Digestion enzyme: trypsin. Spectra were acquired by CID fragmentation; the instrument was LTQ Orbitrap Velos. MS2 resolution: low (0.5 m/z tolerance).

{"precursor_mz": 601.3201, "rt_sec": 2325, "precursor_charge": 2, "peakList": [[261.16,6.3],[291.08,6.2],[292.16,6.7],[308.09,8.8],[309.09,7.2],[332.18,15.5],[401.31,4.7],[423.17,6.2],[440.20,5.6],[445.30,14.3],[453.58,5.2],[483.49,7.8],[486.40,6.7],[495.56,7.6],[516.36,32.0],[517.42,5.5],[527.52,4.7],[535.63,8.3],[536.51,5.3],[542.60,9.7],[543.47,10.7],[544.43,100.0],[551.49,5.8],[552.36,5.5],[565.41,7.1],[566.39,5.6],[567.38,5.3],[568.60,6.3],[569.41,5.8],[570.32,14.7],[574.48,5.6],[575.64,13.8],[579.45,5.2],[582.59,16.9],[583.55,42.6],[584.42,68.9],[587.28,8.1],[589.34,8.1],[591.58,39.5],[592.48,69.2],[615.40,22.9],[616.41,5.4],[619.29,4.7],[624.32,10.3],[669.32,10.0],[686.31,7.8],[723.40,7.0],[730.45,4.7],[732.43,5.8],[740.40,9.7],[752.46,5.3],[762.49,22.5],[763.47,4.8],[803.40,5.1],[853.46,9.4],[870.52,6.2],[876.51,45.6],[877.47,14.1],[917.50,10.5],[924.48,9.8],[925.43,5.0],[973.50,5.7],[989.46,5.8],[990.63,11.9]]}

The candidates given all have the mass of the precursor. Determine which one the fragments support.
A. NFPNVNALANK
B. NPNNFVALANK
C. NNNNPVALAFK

It is B, NPNNFVALANK. b and y ions matched to peaks: 7 for A, 15 for B and 2 for C.

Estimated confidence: high, 99%
Fragment matches: 261.16 y2, 332.18 y3, 445.30 y4, 516.36 y5, 615.40 y6, 762.49 y7, 876.51 y8, 990.63 y9, 544.43 y10++, 440.20 b4, 587.28 b5, 686.31 b6, 870.52 b8, 973.50 y9-NH3, 423.17 b4-NH3, 570.32 b5-NH3, 669.32 b6-NH3, 740.40 b7-NH3, 853.46 b8-NH3, 924.48 b9-NH3, 308.09 b3-H2O or y6++, 592.48 p-H2O++, 517.42 y5 isotope, 616.41 y6 isotope, 763.47 y7 isotope, 877.47 y8 isotope, 925.43 b9-NH3 isotope